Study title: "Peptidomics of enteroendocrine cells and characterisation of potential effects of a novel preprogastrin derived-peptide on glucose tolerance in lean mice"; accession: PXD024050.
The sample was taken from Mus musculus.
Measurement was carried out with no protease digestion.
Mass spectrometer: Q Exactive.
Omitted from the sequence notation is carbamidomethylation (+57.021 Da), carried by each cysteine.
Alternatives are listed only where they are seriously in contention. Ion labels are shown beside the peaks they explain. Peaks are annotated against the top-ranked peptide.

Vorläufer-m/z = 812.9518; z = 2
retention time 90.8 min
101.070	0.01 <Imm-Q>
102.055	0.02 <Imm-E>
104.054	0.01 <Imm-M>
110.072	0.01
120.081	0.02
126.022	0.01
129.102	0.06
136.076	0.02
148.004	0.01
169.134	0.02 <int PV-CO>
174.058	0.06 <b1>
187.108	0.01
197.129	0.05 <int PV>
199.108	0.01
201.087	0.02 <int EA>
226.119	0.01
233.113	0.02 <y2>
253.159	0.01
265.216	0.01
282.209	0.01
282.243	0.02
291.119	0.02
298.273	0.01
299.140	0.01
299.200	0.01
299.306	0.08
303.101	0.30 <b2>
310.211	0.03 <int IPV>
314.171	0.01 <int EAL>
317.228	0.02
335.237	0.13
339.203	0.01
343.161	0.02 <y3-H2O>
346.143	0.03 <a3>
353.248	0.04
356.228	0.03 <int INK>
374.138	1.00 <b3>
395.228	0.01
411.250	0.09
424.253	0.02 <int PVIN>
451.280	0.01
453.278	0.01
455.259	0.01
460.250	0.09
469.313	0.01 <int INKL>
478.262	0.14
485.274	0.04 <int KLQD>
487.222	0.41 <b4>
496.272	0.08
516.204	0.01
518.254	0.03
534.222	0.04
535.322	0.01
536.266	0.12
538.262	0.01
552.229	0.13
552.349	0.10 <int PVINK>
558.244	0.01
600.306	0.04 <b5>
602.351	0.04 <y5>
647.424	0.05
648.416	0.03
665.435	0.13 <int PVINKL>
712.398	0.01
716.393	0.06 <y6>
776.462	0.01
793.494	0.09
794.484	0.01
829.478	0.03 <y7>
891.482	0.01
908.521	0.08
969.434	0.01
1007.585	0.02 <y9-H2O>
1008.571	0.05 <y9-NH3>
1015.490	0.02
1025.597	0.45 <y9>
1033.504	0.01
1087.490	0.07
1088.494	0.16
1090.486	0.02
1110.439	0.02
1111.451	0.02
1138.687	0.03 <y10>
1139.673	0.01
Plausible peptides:
1. (ac)-MEALIPVINKLQDV | 99%
Modifications: acetylation on the N-terminus | Molecular formula: C73H125N17O22S | Calculated mass: 1623.8906 Da | Mass error: -0.9 ppm | Cleavages seen: 9 of 13 | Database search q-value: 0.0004 | Protein: Dynamin-1-like protein (Dnm1l, Q8K1M6) | Location: 1-14 | Stretches of unproven order: P6-V7, K10-Q12, D13-V14